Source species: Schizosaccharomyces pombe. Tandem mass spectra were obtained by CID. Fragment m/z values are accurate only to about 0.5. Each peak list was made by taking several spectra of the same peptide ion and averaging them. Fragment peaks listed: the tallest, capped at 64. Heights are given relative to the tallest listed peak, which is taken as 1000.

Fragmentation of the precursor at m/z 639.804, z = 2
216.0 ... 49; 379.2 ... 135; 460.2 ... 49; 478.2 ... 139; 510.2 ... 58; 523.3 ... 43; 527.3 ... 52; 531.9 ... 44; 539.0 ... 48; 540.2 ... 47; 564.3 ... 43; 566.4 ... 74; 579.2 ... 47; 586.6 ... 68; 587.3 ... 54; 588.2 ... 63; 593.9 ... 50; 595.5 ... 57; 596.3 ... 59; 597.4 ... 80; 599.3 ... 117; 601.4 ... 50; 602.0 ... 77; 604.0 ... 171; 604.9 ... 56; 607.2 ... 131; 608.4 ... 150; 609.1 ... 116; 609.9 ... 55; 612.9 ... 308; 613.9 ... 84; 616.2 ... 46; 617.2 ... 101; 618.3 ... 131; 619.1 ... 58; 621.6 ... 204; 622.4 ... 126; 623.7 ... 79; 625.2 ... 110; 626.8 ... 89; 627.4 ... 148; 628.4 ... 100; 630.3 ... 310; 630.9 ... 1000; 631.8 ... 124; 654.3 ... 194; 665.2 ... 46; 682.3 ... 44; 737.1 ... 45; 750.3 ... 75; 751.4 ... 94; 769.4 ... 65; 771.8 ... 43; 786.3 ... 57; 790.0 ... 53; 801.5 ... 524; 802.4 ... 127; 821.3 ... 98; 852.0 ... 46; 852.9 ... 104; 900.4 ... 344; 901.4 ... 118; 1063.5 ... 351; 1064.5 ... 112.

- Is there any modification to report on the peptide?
  No.

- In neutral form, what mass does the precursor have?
  First m/z − 1.00728, then × 2: 1277.593 Da.

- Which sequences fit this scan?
  NTYVFGSTFDK
Conf.: 99%

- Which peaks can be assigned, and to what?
  510.2  y4
654.3  y6
801.5  y7
900.4  y8
1063.5  y9
216.0  b2
379.2  b3
478.2  b4
625.2  b5
682.3  b6
769.4  b7
579.2  y5-H2O
460.2  b4-H2O
607.2  b5-H2O
665.2  b6-NH3
751.4  b7-H2O
630.9  precursor-H2O++
802.4  y7 13C
901.4  y8 13C
1064.5  y9 13C

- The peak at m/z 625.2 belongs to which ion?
  The signal at m/z 625.2 corresponds to b5, namely the first 5 residues (NTYVF), charge 1+.

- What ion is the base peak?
  That's precursor-H2O++ at m/z 630.9, in other words the whole peptide after loss of water.